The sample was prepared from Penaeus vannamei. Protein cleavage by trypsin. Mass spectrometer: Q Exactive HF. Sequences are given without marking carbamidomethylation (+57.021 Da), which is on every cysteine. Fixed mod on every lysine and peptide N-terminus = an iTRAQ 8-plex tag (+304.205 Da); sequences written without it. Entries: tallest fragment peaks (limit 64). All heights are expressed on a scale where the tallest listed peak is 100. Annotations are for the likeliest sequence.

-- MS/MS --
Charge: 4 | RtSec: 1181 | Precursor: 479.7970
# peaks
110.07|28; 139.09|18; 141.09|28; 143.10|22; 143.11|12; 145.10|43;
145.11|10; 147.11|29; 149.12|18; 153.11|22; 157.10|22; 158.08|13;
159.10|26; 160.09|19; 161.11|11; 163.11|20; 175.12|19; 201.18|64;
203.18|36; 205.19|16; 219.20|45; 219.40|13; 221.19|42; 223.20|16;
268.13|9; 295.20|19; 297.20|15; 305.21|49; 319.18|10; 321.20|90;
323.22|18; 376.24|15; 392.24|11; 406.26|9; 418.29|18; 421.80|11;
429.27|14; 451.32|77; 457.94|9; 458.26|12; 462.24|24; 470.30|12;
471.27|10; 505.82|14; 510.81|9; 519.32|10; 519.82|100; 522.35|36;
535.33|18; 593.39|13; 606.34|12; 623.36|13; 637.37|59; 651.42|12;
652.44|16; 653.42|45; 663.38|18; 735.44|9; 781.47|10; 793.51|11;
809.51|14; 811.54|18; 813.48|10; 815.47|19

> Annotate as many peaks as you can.
| m/z | ion |
|---|---|
| 297.20 | y3^2+ |
| 305.21 | intact tag |
| 406.26 | b1 |
| 451.32 | y1 |
| 510.81 | b4-18^2+ |
| 519.82 | b4^2+ |
| 522.35 | y2 |
| 593.39 | y3 |
| 606.34 | b3 |
| 781.47 | y5 |

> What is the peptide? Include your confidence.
{"TEAKPSTAAK": "99%"}